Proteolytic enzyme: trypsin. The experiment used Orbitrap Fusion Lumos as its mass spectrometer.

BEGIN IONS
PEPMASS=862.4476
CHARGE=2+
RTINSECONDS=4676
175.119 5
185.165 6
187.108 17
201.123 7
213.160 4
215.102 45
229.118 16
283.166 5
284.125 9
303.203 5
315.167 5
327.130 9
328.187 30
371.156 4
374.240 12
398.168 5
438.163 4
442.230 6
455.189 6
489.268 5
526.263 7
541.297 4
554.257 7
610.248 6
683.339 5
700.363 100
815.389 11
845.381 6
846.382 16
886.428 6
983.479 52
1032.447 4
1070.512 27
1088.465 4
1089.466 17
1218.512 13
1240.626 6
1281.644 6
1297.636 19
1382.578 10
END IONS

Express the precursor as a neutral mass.
1722.881 Da, which is the difference m/z − 1.00728 multiplied by 2.

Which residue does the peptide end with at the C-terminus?
It is lysine (K).

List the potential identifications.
{"DVLVGGLSPADPNDAGVK": "99%"}

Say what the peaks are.
700.363 = y(7), 983.479 = y(10), 215.102 = b(2), 328.187 = b(3), 1070.512 = y(11), 1297.636 = y(14), 187.108 = a(2), 374.240 = y(4), 815.389 = y(8), 284.125 = int PAD, 327.130 = int DPN, 201.123 = int LS, 554.257 = int PNDAGV, 610.248 = int PADPND, 1240.626 = y(13), 886.428 = y(9), 455.189 = int PNDAG, 185.165 = int VL-CO, 398.168 = int ADPN, 489.268 = y(5), 683.339 = y(7)-NH3, 303.203 = y(3), 315.167 = int GGLS, 213.160 = int VL, 371.156 = int SPAD, 541.297 = b(6)

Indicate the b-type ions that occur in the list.
b2, b3 and b6.

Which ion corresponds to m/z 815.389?
That's y(8) at m/z 815.389, in other words the last 8 residues (DPNDAGVK), charge 1+.

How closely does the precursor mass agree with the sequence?
The calculated m/z comes out at 862.4467, for an error of +1.1 ppm.

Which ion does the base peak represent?
m/z 700.363 corresponds to y(7), i.e. the last 7 residues (PNDAGVK), charge 1+.